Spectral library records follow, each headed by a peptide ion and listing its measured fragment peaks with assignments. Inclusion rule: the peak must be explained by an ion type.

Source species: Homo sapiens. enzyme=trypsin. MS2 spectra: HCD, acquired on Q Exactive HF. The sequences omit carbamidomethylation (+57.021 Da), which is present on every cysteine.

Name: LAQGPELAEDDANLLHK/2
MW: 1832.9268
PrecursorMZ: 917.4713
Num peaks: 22
129.102 190 y1-H2O
147.113 158 y1
185.129 192 b2
266.162 133 y2-H2O
284.124 216 int. GPE
284.172 327 y2
313.188 127 b3
340.188 133 int. PEL
397.256 143 y3
695.420 155 y6
732.870 231 y13(2+)
761.380 171 y14(2+)
810.451 160 y7
816.409 230 y15-H2O(2+)
816.901 445 y15-NH3(2+)
908.458 181 prec-H2O(2+)
925.474 240 y8
1054.518 459 y9
1125.554 999 y10
1238.638 388 y11
1464.738 483 y13
1521.761 464 y14
Confidence: 99%

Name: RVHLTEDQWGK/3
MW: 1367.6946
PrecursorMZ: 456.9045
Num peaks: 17
101.071 489 imm(Q)
110.072 999 imm(H)
120.081 294 b2-NH3(2+)
129.103 846 y1-H2O
130.086 255 y1-NH3
147.113 316 y1
159.092 516 imm(W)
197.122 304 b3(2+)
204.135 331 y2
295.181 228 b5-H2O(2+)
390.213 242 y3
426.226 312 b7(2+)
450.901 299 prec-H2O(3+)
506.317 213 b4
633.298 269 y5
762.337 337 y6
863.390 558 y7
Confidence: 99%

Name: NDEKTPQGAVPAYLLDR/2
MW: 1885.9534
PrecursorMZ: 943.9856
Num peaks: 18
136.076 57 imm(Y)
175.120 161 y1
230.077 103 b2
359.119 125 b3
487.216 80 b4
529.297 74 y10-NH3(2+)
571.241 56 b5-NH3
588.262 313 b5
650.359 59 y12(2+)
764.930 50 y14(2+)
829.455 47 y15(2+)
847.472 192 y7
935.466 80 prec-NH3(2+)
946.536 51 y8
1040.515 68 b10
1074.603 123 y10
1299.706 999 y12
1400.740 210 y13
Confidence: 99%

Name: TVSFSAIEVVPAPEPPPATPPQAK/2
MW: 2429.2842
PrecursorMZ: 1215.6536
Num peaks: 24
464.253 40 int. PPPAT
540.315 434 y5
575.282 100 b6-H2O
589.302 33 int. PAPEPP
593.293 42 b6
641.364 55 y6
688.369 87 b7-H2O
706.380 47 b7
809.454 40 y8
817.410 137 b8-H2O
835.420 79 b8
906.504 100 y9
916.478 129 b9-H2O
934.491 73 b9
985.550 45 y10-H2O
1003.558 691 y10
1015.546 51 b10-H2O
1229.655 217 y12
1300.688 44 y13
1379.730 68 y14-H2O
1397.745 999 y14
1496.817 178 y15
1595.885 43 y16
1724.926 49 y17
Confidence: 95%